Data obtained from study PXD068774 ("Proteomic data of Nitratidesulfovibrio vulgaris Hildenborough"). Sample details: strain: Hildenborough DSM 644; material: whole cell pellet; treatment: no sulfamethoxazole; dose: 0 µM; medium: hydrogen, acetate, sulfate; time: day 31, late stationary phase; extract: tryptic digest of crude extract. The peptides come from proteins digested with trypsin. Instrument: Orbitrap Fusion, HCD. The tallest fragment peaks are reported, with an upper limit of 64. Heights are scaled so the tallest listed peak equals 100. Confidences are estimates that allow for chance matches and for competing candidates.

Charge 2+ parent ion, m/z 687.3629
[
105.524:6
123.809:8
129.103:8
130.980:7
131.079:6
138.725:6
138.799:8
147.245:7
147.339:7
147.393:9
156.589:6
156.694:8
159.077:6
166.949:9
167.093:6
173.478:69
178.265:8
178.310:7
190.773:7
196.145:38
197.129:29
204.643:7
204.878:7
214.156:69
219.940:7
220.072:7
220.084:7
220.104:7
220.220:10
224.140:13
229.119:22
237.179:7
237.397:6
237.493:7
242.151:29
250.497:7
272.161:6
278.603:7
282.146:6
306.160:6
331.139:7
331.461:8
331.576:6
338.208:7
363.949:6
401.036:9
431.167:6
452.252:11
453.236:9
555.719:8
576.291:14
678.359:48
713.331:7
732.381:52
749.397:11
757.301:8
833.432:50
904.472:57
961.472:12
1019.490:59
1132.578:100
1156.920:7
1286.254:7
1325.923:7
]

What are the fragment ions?
mz,ion
576.291,y4
732.381,y6 +GV
833.432,y7 +T
904.472,y8 +A
1019.490,y9 +D
1132.578,y10 +L
242.151,b2 +QI
224.140,b2-18
338.208,b3-17
452.252,b4-18
453.236,b4-17
214.156,a2
678.359,prec-18^2+
159.077,int(TG)
229.119,int(LD)

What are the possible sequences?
{"QILDATGVNWTR": "near certain, 99%"}